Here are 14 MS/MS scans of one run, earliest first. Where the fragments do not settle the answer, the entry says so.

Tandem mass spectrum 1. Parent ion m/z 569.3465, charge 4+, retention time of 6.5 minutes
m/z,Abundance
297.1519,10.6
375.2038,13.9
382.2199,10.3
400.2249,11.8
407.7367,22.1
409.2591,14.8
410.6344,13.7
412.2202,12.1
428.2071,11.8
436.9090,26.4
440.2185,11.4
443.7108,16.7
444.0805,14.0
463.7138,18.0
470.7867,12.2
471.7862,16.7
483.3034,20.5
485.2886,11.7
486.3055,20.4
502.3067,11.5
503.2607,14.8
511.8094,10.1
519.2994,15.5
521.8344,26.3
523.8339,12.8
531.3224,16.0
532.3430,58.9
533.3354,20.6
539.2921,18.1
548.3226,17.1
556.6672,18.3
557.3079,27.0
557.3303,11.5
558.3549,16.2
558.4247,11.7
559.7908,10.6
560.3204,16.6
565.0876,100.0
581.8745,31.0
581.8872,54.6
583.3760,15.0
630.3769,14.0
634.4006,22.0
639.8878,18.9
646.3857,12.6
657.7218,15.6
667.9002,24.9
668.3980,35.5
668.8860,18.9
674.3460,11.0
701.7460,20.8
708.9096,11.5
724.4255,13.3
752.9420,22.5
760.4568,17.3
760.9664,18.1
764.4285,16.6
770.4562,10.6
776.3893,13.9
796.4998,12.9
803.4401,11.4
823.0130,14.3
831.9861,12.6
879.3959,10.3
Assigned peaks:
mz,ion
532.3430,y9++
581.8745,y10++
667.9002,y12++
760.4568,y14++
485.2886,b4
470.7867,b9++
523.8339,y9-NH3++
630.3769,y11-H2O++
565.0876,precursor-NH3++++
483.3034,int PTKR
668.3980,y12++ M+1
Possible peptides: {"RAEKKAAGKGDVPTKRPPVLR": "90%"}
Monoisotopic mass: 2273.3444 Da; Cleavages seen: 5 of 20

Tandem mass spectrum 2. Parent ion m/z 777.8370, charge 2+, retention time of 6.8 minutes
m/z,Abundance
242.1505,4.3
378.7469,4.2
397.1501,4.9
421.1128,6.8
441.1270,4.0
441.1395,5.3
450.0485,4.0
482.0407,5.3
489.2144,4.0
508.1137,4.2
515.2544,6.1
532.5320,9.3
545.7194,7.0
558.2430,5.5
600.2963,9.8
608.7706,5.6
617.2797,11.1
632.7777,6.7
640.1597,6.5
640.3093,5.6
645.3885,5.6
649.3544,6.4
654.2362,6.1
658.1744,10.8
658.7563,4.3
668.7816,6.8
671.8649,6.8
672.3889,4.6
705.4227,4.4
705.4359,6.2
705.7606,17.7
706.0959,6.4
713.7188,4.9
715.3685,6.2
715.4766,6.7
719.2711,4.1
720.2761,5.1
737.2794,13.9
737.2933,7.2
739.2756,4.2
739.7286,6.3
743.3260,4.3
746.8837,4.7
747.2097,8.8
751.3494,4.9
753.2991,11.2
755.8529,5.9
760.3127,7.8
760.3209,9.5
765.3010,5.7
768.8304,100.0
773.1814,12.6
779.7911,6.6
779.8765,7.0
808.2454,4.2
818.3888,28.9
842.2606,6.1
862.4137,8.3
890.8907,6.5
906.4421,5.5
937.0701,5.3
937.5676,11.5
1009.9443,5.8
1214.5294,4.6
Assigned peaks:
mz,ion
818.3888,y8
1214.5294,y12
737.2794,b7
719.2711,b7-H2O
768.8304,precursor-H2O++
Possible peptides: {"EPNHGSDPGGMETRA": "60%"}

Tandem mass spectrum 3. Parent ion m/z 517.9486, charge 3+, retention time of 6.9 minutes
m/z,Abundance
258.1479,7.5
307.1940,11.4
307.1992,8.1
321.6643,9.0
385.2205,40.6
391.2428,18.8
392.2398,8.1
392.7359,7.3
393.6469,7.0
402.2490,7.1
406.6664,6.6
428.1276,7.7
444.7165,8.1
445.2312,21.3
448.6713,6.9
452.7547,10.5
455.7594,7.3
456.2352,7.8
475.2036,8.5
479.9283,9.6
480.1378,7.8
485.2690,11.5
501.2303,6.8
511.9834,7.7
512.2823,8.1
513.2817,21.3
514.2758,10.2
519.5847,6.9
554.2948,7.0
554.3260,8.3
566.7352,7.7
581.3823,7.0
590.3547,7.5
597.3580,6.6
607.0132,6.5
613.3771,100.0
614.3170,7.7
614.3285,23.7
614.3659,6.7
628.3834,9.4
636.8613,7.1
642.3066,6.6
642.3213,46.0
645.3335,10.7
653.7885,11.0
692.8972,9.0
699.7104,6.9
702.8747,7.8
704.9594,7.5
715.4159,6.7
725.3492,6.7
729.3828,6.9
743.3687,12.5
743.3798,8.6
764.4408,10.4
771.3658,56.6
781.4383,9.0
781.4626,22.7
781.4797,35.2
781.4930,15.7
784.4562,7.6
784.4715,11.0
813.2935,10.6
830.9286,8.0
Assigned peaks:
mz,ion
613.3771,y5
307.1940,y5++
781.4626,y7
391.2428,y7++
455.7594,y8++
385.2205,b3
513.2817,b4
642.3213,b5
321.6643,b5++
771.3658,b6
764.4408,y7-NH3
614.3285,a5
743.3687,a6
Possible peptides: {"RDLQEEPAPVRKN": "90%"}
Monoisotopic mass: 1550.8165 Da; Cleavages seen: 5 of 12

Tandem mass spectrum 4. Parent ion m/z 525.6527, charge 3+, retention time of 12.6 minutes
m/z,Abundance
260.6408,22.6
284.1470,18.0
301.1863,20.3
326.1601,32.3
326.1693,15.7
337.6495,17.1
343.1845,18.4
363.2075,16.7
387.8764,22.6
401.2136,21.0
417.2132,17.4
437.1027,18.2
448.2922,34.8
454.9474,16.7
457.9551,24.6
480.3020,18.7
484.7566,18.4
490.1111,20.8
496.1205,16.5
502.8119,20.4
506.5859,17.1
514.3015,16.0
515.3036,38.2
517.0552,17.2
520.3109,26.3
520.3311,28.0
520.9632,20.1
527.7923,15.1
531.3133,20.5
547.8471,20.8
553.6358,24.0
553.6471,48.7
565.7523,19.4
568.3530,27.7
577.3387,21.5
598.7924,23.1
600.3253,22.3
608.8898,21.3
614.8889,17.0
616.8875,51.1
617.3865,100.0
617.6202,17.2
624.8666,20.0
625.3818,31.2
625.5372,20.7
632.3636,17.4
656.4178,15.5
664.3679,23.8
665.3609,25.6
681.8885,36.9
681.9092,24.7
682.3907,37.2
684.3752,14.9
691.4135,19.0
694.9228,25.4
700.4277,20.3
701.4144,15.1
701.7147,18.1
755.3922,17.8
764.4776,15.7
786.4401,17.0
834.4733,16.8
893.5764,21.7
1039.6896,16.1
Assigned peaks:
mz,ion
568.3530,y10++
616.8875,y11++
694.9228,y12++
343.1845,b2
665.3609,b5
893.5764,y8-NH3
326.1601,b2-NH3
260.6408,b4-NH3++
Possible peptides: {"WRPPQPVKGRVVR": "90%"}
Monoisotopic mass: 1573.9317 Da; Cleavages seen: 4 of 12

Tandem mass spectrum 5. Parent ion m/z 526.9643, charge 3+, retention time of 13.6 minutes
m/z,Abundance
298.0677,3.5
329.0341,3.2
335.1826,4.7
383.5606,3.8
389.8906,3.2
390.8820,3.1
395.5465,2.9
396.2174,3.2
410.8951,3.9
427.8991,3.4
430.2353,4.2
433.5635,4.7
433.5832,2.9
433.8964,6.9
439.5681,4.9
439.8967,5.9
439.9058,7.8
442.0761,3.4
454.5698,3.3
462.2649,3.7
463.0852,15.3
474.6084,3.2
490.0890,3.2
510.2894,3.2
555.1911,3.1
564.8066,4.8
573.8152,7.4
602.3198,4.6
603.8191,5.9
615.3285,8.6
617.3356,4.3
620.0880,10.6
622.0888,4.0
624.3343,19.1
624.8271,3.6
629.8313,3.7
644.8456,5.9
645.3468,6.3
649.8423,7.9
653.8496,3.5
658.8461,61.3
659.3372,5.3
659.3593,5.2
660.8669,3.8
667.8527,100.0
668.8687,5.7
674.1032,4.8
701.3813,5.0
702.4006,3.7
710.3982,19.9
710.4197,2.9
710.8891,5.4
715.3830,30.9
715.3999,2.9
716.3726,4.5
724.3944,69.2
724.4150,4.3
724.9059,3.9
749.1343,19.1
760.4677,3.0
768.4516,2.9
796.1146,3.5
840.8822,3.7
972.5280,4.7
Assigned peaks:
mz,ion
760.4677,b7
573.8152,b11++
624.3343,b12++
667.8527,b13++
724.3944,b14++
668.8687,y12-NH3++
564.8066,b11-H2O++
615.3285,b12-H2O++
658.8461,b13-H2O++
659.3372,b13-NH3++
715.3830,b14-H2O++
Possible peptides: {"AGPHIKRGNNTTSLL": "90%"}
Monoisotopic mass: 1577.8638 Da; Cleavages seen: 5 of 14

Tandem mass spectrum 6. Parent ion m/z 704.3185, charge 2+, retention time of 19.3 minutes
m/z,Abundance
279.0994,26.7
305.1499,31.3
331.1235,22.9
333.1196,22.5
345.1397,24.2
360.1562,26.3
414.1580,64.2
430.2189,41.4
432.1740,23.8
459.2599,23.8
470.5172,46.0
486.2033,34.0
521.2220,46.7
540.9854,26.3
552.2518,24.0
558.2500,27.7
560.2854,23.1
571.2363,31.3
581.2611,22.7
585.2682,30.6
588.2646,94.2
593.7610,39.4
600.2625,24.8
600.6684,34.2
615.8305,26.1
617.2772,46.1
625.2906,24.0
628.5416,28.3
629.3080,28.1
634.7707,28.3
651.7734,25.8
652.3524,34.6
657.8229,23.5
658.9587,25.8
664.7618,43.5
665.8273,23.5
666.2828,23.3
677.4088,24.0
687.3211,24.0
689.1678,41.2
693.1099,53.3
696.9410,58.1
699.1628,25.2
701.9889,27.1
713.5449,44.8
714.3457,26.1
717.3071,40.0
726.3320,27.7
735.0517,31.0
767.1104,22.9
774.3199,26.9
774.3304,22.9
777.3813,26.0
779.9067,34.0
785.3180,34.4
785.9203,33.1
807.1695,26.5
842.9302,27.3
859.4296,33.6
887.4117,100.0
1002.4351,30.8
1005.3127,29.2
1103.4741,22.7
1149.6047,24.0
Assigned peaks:
mz,ion
305.1499,y3
521.2220,y5
360.1562,b4
588.2646,b6
717.3071,b7
774.3304,b8
887.4117,b9
1002.4351,b10
1103.4741,b11
617.2772,y6-NH3
571.2363,b6-NH3
331.1235,int NTD
432.1740,int DTTN
Possible peptides: {"SGNTDIEGIDTTNA": "99%"}
Monoisotopic mass: 1406.6161 Da; Cleavages seen: 7 of 13

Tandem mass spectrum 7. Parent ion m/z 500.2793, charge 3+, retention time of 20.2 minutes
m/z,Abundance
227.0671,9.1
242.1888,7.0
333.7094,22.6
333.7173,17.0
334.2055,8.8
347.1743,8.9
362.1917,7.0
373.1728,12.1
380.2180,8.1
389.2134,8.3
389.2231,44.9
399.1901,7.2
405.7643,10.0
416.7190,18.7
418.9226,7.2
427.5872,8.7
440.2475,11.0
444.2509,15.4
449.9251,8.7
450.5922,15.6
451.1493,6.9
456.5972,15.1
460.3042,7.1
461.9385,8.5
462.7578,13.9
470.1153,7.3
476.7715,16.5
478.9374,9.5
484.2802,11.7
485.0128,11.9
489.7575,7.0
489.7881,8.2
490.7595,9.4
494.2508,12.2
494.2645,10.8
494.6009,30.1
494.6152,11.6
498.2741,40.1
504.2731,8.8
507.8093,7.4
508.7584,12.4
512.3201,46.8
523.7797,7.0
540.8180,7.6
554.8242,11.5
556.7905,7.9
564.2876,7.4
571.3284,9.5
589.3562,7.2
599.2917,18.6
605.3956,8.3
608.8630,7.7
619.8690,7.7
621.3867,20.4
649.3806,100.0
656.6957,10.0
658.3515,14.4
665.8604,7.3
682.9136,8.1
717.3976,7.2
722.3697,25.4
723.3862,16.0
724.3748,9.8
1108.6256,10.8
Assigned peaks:
mz,ion
504.2731,y4
722.3697,y6
494.2508,y8++
512.3201,b4
649.3806,b5
389.2231,b6++
462.7578,b7++
498.2741,b8++
1108.6256,b9
554.8242,b9++
373.1728,y3-H2O
416.7190,y7-H2O++
380.2180,b6-H2O++
489.7575,b8-NH3++
621.3867,a5
494.2645,precursor-H2O+++
494.6009,precursor-NH3+++
242.1888,int LK
347.1743,int QFA
Possible peptides: {"LRLEHQFALKED": "90%"}
Monoisotopic mass: 1497.7940 Da; Cleavages seen: 6 of 11

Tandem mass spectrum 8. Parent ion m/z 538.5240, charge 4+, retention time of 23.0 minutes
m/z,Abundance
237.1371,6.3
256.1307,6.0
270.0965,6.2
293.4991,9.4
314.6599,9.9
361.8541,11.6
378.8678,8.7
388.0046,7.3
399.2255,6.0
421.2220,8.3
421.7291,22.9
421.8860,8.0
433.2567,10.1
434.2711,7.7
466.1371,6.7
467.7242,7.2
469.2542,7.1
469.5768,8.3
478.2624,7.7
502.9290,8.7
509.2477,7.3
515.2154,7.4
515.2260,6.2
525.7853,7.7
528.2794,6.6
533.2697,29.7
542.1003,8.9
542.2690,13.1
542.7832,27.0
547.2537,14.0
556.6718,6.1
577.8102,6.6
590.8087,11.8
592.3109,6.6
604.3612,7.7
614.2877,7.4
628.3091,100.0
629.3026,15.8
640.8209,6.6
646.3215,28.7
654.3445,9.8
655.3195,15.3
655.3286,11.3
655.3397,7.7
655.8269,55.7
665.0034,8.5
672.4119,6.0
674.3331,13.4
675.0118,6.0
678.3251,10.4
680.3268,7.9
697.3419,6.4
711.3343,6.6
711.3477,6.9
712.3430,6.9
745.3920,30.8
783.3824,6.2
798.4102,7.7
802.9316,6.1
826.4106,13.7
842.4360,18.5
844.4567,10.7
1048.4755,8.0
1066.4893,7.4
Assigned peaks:
mz,ion
547.2537,y4
646.3215,y5
745.3920,y6
842.4360,y7
421.7291,y7++
628.3091,b6
314.6599,b6++
826.4106,b8
542.2690,b10++
361.8541,b10+++
590.8087,b11++
655.3195,b12++
469.5768,b13+++
802.9316,b15++
654.3445,y11-H2O++
533.2697,b10-H2O++
798.4102,a8
237.1371,int VH
433.2567,int PVVH
515.2260,int VHYD
711.3477,int PVVHYD
Possible peptides: {"LERGGDPTKEPEPVVHYDI": "90%"}
Monoisotopic mass: 2150.0644 Da; Cleavages seen: 8 of 18

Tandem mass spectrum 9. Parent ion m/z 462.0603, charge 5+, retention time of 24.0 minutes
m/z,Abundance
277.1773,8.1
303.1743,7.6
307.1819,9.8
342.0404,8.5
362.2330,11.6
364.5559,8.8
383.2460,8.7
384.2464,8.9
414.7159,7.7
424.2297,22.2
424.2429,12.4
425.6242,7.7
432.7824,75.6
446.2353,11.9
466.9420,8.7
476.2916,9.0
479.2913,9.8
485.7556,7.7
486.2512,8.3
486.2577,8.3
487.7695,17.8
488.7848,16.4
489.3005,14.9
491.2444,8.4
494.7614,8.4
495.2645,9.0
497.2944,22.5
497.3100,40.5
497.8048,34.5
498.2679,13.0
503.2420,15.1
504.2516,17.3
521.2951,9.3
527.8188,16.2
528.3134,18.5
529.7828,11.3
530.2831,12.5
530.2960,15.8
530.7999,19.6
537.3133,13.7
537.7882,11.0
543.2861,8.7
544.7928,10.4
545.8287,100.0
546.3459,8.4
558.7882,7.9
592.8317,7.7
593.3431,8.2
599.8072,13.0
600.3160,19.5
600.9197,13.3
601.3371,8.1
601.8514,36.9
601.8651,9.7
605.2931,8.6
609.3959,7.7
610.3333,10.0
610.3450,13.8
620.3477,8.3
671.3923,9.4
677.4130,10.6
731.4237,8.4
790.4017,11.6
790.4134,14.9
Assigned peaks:
mz,ion
383.2460,y6++
432.7824,y7++
497.2944,y8++
545.8287,y9++
610.3450,y10++
504.2516,b4
605.2931,b5
790.4134,b7
446.2353,b8++
494.7614,b9++
677.4130,y5-NH3
488.7848,y8-NH3++
537.3133,y9-NH3++
601.3371,y10-H2O++
485.7556,b9-H2O++
486.2512,b9-NH3++
599.8072,b11-H2O++
486.2577,b9-H2O++ M+1
495.2645,b9++ M+1
Possible peptides: {"(ac)-AFKDTGKTPVEPEVAIHRIR": "99%"}
Monoisotopic mass: 2305.2543 Da; Cleavages seen: 10 of 19

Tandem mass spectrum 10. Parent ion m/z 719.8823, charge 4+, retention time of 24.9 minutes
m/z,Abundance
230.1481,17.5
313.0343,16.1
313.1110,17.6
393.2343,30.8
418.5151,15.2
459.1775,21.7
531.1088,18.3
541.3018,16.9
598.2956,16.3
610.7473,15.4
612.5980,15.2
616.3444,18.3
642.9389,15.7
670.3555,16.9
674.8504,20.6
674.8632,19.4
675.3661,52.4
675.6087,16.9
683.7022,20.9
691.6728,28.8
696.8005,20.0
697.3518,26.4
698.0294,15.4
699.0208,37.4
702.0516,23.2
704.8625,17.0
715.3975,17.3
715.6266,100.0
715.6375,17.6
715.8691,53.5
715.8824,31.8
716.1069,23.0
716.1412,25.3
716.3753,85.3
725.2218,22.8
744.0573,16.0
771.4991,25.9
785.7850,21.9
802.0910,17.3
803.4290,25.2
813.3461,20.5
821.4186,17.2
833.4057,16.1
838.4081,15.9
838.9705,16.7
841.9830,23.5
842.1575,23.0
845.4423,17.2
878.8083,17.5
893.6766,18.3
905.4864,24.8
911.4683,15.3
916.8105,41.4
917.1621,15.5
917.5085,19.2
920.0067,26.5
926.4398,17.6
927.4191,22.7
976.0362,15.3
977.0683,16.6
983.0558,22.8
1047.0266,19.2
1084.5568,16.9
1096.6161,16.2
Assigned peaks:
mz,ion
393.2343,y6++
976.0362,y17++
1096.6161,y19++
785.7850,y20+++
916.8105,y23+++
813.3461,b6
926.4398,b7
598.2956,b10++
698.0294,b18+++
715.8691,b12-H2O++
716.3753,b12-NH3++
715.6266,precursor-NH3++++
715.8824,precursor-NH3++++ M+1
Possible peptides: {"KDDYYQILGVPRNASQKDIKKAYY": "90%"}
Monoisotopic mass: 2875.4868 Da; Cleavages seen: 7 of 23

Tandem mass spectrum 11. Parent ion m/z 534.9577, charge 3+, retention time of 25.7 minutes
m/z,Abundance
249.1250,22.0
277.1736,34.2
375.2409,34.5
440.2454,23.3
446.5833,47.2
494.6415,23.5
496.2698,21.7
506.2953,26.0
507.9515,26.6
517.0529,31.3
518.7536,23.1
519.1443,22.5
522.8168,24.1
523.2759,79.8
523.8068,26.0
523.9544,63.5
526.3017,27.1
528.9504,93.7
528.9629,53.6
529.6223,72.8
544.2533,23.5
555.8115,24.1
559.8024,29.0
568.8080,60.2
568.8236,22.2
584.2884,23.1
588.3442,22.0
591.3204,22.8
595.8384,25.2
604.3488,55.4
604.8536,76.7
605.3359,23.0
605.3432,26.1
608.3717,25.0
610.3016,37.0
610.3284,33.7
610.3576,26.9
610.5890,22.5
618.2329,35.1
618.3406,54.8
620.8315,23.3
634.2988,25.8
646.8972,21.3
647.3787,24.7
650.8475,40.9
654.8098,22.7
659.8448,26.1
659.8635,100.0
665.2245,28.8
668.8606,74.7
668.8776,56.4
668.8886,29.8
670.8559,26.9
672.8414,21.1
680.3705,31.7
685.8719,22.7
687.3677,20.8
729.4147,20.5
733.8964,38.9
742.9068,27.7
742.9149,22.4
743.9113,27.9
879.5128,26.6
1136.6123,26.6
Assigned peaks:
mz,ion
375.2409,b3
879.5128,b7
1136.6123,b10
568.8080,b10++
618.3406,b11++
668.8606,b12++
249.1250,y2-H2O
496.2698,b8-NH3++
559.8024,b10-H2O++
659.8635,b12-H2O++
733.8964,b13-NH3++
528.9504,precursor-H2O+++
Possible peptides: {"KVFKVYNEAGVTFT": "90%"}
Monoisotopic mass: 1601.8453 Da; Cleavages seen: 5 of 13

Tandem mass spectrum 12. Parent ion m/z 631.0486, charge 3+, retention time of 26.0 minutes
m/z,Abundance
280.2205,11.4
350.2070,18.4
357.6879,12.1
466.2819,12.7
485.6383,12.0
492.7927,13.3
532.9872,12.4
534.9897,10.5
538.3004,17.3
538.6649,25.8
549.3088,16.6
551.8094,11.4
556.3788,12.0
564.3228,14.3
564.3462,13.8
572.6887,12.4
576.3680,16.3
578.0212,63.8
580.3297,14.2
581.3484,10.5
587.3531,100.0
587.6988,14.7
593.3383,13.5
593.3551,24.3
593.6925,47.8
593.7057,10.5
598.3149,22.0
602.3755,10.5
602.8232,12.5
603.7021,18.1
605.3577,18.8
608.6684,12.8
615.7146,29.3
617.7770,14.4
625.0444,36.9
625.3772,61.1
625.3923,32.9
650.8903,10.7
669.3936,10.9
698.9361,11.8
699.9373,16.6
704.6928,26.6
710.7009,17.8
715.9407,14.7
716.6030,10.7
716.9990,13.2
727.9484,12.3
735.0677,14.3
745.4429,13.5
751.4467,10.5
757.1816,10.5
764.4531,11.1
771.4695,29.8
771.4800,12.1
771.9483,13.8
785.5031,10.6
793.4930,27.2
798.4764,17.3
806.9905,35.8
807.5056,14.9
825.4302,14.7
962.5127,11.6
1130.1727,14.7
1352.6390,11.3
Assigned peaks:
mz,ion
350.2070,y3
785.5031,y14++
538.3004,b10++
650.8903,b12++
771.4695,b14++
806.9905,b15++
798.4764,b15-NH3++
625.0444,precursor-H2O+++
625.3772,precursor-NH3+++
Possible peptides: {"SAYVARLSARPKIKAFL": "90%"}
Monoisotopic mass: 1890.1203 Da; Cleavages seen: 5 of 16

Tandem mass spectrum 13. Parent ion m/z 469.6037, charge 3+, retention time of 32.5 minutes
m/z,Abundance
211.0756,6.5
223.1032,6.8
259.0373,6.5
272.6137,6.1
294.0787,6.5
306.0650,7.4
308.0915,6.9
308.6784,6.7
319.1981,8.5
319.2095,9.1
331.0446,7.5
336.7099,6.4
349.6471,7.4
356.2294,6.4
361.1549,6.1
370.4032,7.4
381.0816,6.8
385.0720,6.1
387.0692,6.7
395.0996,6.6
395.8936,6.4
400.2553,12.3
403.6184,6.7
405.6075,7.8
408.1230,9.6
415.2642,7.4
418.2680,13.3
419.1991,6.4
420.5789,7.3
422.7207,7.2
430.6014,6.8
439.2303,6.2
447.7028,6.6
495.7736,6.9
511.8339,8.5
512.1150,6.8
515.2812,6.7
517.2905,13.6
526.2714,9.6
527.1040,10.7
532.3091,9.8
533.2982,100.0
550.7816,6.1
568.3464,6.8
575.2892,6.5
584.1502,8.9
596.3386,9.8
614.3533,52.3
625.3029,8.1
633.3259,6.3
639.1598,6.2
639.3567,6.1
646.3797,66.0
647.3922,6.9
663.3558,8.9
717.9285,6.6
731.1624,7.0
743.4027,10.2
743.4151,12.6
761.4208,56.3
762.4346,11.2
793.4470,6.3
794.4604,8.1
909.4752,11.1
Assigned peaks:
mz,ion
319.1981,y3
418.2680,y4
533.2982,y5
646.3797,y6
793.4470,y7
400.2553,b4
614.3533,b6
761.4208,b7
515.2812,y5-H2O
596.3386,b6-H2O
Possible peptides: {"KTLGVDFIDVATK": "99%"}
Monoisotopic mass: 1405.7817 Da; Cleavages seen: 6 of 12

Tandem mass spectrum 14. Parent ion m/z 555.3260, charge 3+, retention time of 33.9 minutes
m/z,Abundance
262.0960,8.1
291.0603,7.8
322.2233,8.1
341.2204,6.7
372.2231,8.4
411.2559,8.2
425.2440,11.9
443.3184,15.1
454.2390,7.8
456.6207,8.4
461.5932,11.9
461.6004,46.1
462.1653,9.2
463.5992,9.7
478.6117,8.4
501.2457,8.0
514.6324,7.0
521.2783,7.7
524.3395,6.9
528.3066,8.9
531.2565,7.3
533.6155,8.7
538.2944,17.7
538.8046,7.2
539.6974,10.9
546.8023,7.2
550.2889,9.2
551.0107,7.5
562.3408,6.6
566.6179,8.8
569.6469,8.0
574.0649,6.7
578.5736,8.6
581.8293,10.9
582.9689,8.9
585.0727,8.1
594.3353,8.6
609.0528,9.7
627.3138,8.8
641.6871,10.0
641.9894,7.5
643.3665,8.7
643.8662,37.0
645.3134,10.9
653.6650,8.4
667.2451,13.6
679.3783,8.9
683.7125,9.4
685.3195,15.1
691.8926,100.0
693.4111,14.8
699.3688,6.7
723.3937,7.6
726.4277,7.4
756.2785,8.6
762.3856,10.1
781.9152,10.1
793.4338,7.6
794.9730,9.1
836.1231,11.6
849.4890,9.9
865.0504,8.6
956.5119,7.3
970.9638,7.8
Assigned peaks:
mz,ion
849.4890,y8
425.2440,y8++
538.2944,y10++
643.3665,y12++
691.8926,y13++
461.5932,y13+++
794.9730,b15++
Possible peptides: {"APLPPLPEYGGKVRLG": "90%"}
Monoisotopic mass: 1662.9457 Da; Cleavages seen: 5 of 15

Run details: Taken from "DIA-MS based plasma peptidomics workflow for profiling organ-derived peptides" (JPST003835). Sample from Mus musculus. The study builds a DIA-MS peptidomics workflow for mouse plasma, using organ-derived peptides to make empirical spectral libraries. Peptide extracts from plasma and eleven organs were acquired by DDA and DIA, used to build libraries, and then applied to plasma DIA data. Experimental condition: material: liver; extract: endogenous peptide extract. The peptides under study were measured in the absence of a protease digestion step. Instrument of acquisition: timsTOF HT.